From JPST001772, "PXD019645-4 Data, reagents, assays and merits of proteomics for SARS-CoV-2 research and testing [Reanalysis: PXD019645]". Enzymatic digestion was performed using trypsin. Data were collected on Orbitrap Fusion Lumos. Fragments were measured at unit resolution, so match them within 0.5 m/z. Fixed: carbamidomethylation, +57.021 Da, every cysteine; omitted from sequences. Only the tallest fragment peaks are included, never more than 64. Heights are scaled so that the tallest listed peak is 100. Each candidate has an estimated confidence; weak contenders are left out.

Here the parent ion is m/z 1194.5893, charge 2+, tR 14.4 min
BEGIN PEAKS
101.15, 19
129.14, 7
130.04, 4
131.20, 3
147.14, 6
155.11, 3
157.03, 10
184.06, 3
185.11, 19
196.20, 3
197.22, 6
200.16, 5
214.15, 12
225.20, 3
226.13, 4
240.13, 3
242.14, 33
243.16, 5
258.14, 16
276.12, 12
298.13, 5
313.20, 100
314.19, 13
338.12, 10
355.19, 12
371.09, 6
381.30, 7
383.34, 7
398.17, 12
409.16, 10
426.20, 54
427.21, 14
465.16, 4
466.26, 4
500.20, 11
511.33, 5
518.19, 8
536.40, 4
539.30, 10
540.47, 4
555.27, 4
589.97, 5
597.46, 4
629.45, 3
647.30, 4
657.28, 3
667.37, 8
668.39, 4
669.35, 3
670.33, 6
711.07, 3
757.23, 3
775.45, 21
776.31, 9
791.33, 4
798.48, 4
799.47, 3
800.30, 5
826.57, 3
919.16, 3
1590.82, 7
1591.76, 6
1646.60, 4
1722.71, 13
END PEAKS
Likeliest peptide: ALQLLQMYYEGRFPCLEEK (prob. 0.99)
PTMs: only the fixed ones
Theoretical neutral mass: 2387.1654 Da
Matched intensity: 59%
Cleavages seen: 10 of 18
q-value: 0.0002
Neutral mass: 2387.164 Da
Marked peaks: y1 +K (147.14); y2 +E (276.12); y4 +LE (518.19); y6 +PC (775.45); y12 (1590.82); b2 +AL (185.11); b3 +Q (313.20); b4 +L (426.20); b5 +L (539.30); b6 +Q (667.37); b7 +M (798.48); y1-H2O (129.14); y2-H2O (258.14); y4-H2O (500.20); y6-H2O (757.23); b4-NH3 (409.16); a2 (157.03); a4 (398.17); a5 (511.33); b4 isotope (427.21); b5 isotope (540.47); b6 isotope (668.39); y6 isotope (776.31); y12 isotope (1591.76)